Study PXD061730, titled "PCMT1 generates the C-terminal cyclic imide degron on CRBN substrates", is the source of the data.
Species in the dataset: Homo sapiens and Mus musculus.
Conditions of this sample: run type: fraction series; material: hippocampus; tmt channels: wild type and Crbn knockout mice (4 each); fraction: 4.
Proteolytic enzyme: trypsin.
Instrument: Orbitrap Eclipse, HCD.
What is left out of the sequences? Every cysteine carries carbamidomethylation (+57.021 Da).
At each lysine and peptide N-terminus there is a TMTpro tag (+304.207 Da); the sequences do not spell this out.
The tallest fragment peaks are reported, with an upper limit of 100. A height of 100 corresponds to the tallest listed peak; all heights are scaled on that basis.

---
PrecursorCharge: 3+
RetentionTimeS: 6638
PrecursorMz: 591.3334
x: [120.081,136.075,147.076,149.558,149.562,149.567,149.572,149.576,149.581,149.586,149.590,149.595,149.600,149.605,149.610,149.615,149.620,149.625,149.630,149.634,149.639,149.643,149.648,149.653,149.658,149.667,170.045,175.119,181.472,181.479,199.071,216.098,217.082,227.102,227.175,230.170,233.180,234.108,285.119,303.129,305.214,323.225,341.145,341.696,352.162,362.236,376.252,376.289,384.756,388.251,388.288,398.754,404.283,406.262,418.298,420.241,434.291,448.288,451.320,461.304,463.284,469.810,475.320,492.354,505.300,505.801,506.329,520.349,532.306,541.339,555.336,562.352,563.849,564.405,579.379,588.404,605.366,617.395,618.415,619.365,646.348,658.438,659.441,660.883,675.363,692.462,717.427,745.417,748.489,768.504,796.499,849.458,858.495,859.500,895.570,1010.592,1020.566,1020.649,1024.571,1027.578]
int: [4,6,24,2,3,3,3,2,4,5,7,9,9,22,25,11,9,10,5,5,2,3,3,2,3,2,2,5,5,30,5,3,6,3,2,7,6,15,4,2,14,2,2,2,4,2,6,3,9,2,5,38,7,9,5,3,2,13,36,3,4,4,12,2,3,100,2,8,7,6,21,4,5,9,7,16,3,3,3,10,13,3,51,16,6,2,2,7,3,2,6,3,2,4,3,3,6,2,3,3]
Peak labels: 147.076: y1 | 234.108: y2 | 376.252: b1 | 475.320: b2 | 588.404: b3 | 659.441: b4 | 796.499: b5 | 398.754: b5 2+ | 895.570: b6 | 448.288: b6 2+ | 1010.592: b7 | 505.801: b7 2+ | 555.336: b8 2+ | 619.365: b9 2+ | 216.098: y2-H2O | 217.082: y2-NH3 | 303.129: y3-H2O | 660.883: b10-H2O 2+ | 717.427: b11-H2O 2+ | 768.504: a5 | 352.162: internal HVD | 305.214: intact tag
Leading candidate: AVLAHVDVQTLSSQ - confident
Chemical formula: C71[13C]7H131N19[15N]2O25; Calculated mass: 1770.9801 Da; Bond coverage: 11 of 13; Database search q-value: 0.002; Neutral mass: 1770.978 Da; Specificity: one end was not made by the enzyme; Order not shown by the fragments: T10-S12